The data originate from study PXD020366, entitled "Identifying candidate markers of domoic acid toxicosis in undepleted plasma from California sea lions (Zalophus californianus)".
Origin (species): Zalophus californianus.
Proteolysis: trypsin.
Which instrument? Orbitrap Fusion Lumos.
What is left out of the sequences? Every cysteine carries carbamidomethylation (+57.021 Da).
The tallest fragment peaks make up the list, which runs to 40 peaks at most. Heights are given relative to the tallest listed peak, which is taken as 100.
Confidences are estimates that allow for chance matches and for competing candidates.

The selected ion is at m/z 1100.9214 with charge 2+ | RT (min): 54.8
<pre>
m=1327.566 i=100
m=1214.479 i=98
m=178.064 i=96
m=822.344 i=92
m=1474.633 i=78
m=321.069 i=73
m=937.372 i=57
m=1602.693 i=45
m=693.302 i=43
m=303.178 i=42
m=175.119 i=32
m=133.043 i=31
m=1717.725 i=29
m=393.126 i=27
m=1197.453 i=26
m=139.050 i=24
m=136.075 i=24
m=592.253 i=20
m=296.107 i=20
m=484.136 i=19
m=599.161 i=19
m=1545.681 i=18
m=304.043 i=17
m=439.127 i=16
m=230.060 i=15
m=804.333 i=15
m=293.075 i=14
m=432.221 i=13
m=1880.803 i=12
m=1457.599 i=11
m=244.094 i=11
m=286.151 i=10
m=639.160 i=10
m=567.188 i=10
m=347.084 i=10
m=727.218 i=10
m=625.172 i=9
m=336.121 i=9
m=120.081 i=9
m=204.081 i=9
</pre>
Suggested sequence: CCYDGAFLNYDETCEQR
Conf.: 0.99
Also possible: n/a
PTMs: only the fixed ones | Formula: C90H129N25O34S3 | Precursor mass error: -0.6 ppm | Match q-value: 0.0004
Annotation:
m/z 1327.566: y10
m/z 1214.479: y9
m/z 822.344: y6
m/z 1474.633: y11
m/z 321.069: b2
m/z 937.372: y7
m/z 1602.693: y13
m/z 693.302: y5
m/z 303.178: y2
m/z 175.119: y1
m/z 133.043: a1
m/z 1717.725: y14
m/z 1197.453: y9-NH3
m/z 136.075: imm(Y)
m/z 592.253: y4
m/z 484.136: b3
m/z 599.161: b4
m/z 1545.681: y12
m/z 439.127: int. CYD
m/z 804.333: y6-H2O
m/z 293.075: a2
m/z 432.221: y3
m/z 1880.803: y15
m/z 1457.599: y11-NH3
m/z 244.094: int. DGA
m/z 286.151: y2-NH3
m/z 727.218: b6
m/z 336.121: int. YDG
m/z 120.081: imm(F)